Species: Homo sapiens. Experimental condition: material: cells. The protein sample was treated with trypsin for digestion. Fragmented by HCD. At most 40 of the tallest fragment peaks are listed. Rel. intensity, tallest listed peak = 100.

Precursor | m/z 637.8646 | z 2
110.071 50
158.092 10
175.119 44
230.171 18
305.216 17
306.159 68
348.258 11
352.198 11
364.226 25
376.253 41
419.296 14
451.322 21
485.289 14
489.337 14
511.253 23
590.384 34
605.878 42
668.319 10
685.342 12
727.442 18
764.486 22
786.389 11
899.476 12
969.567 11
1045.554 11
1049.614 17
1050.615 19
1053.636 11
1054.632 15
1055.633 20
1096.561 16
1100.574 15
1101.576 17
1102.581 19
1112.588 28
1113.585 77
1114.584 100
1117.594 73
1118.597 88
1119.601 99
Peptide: (tmtpro)-ALTHLEMR
Reliability: secure
Other candidates: -
Modifications: a TMTpro tag on the N-terminus
Calculated monoisotopic mass: 1273.7137 Da
Share of listed intensity explained: 35%
Backbone bonds with an ion: 6 of 7
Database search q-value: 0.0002
Protein match: Metastasis-associated protein MTA2 (MTA2, O94776)
Location: 619-626
Taxon: Homo sapiens
Observed mass: 1273.715 Da
Explained peaks: y2 (306.159); imm. H (110.071); y1 (175.119); b1 (376.253); b3 (590.384); b4^2 (364.226); b4 (727.442); whole tag (305.216); b6^2 (485.289); b2 (489.337); y5 (685.342); y7 (899.476); a1 (348.258); y6 (786.389); internal LTH (352.198); b6 (969.567); y5-17 (668.319); y1-17 (158.092)